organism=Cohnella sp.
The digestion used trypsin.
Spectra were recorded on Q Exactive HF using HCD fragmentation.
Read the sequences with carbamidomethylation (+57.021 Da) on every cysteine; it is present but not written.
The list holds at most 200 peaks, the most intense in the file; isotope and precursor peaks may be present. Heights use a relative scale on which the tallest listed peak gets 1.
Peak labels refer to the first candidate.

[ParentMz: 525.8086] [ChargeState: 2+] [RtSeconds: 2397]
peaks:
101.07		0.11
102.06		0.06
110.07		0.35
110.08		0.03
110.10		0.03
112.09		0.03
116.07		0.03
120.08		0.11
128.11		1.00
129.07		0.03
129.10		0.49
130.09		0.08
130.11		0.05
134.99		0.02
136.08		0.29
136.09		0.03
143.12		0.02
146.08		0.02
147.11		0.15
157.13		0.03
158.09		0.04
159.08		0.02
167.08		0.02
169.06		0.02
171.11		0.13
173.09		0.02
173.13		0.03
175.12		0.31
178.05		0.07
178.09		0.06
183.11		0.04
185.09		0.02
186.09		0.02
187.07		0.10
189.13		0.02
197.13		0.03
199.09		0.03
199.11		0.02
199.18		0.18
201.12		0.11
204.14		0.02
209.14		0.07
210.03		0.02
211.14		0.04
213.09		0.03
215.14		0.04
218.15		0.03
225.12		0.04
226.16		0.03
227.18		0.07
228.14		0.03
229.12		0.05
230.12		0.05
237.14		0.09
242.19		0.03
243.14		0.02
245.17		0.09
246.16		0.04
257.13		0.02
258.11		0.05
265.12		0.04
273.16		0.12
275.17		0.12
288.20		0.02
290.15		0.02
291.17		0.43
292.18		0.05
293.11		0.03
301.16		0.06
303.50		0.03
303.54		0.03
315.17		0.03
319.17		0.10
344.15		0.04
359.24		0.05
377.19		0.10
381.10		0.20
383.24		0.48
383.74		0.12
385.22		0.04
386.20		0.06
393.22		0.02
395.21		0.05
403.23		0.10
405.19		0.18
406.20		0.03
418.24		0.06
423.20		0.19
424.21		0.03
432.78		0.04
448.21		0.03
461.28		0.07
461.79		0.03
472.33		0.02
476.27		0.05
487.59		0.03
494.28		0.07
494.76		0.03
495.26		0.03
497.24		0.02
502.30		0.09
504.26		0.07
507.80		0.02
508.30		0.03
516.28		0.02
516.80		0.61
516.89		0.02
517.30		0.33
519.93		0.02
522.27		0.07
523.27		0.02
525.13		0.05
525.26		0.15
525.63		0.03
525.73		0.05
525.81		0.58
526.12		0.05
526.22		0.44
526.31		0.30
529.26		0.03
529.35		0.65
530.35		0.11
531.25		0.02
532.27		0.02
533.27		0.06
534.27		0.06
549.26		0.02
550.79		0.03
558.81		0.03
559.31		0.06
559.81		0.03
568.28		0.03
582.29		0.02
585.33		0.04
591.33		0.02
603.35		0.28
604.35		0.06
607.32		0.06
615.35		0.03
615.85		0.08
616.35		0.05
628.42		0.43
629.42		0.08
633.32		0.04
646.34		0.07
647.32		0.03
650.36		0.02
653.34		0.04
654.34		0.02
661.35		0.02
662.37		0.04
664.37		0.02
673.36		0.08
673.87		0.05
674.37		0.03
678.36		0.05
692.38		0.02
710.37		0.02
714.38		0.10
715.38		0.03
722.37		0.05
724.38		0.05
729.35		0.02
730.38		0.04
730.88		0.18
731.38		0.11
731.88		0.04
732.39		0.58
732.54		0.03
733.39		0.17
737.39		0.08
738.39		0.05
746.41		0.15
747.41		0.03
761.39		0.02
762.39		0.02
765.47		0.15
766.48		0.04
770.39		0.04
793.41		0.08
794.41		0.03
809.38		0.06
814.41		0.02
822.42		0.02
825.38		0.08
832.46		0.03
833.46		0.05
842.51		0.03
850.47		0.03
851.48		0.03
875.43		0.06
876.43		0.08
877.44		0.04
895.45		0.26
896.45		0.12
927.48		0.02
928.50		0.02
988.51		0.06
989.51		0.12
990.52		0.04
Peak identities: y(1) 175.12, y(2) 246.16, y(3) 359.24, y(4) 472.33, y(5) 529.35, y(6) 628.42, y(7) 765.47, y(7) 2+ 383.24, y(8) 2+ 432.78, y(9) 2+ 461.28, b(2) 187.07, b(4) 423.20, b(5) 522.27, b(6) 2+ 290.15, b(7) 692.38, b(8) 2+ 403.23, y(1)-NH3 158.09, b(2)-H2O 169.06, b(4)-H2O 405.19, b(5)-H2O 504.26, a(1) 102.06, a(2) 159.08, a(4) 395.21, a(5) 494.28, parent-H2O 2+ 516.80, parent 2+ 525.81, internal GVHV 393.22, H immonium 110.07, R-NH3 immonium 112.09, y(7) 2+ M+1 383.74, b(4)-H2O M+1 406.20, b(4) M+1 424.21, parent-H2O 2+ M+1 517.30, b(5) M+1 523.27, parent 2+ M+1 526.31, y(5) M+1 530.35, y(6) M+1 629.42, y(7) M+1 766.48
Best match: EGVHVGLIAR
How sure: confident
Modifications: none
Chemical formula: C46H79N15O13
Mass error: +4.3 ppm
Backbone bonds with an ion: 9 of 9
Neutral mass: 1049.603 Da